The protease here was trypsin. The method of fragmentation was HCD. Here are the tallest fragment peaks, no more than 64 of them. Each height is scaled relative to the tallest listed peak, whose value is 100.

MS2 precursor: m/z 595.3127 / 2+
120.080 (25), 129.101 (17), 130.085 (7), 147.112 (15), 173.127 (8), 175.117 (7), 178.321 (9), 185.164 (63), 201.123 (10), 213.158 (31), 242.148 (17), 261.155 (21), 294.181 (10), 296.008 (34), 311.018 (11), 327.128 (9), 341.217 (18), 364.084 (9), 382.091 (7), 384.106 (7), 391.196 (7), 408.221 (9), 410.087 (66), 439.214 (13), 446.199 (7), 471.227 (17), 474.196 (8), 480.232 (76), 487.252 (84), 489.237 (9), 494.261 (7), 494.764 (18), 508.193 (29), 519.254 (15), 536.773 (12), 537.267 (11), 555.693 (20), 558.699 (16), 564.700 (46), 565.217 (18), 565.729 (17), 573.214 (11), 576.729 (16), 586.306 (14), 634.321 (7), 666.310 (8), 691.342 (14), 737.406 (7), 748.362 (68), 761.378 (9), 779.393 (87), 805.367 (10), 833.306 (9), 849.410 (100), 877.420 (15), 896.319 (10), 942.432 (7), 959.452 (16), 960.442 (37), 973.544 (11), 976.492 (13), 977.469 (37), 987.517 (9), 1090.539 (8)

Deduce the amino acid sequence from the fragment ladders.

Neutral precursor mass: 1188.611 Da, from m/z 595.3127 at charge 2+.

y-ion series, C-terminus onward, starting at 19.018 (water plus a proton):
y1 147.112: +128.094 = K
y(n) 261.155: +114.043 = possibly N, or G + G
y(n) 487.252: +226.097 = tentatively E + P, order unknown
y(n) 634.321: +147.069 = F
y(n) 691.342: +57.021 = G
y(n) 748.362: +57.020 = G
y(n) 849.410: +101.048 = T
y(n) 977.469: +128.059 = Q
y(n) 1090.539: +113.070 = L/I
How far from the last y ion to MH+? 99.08 = V

b ions, from the N-terminus, starting at a proton (1.007):
b2 213.158: +212.151 = tentatively L/I + V, order unknown
b3 341.217: +128.059 = Q

Partial sequence: VLQTGGF[226.097 Da][114.043 Da]K. L stands for leucine or isoleucine, which have the same mass.

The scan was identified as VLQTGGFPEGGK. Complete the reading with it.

226.097 = PE (calculated 226.095)
114.043 = GG (calculated 114.043)
Peptide mass: 1188.614 Da (calculated).

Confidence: 99%
Assignments: immonium F = 120.08; y1-18 = 129.10; y1-17 = 130.09; y1 = 147.11; a2 = 185.16; b2 = 213.16; int. LQ = 242.15; y3 = 261.16; b3 = 341.22; y10-18^2 = 480.23; y5 = 487.25; y10^2 = 489.24; y11-18^2 = 536.77; y11-17^2 = 537.27; precursor-18^2 = 586.31; y6 = 634.32; y7 = 691.34; y8 = 748.36; y9 = 849.41; y10-18 = 959.45; y10-17 = 960.44; y10 = 977.47; y11 = 1090.54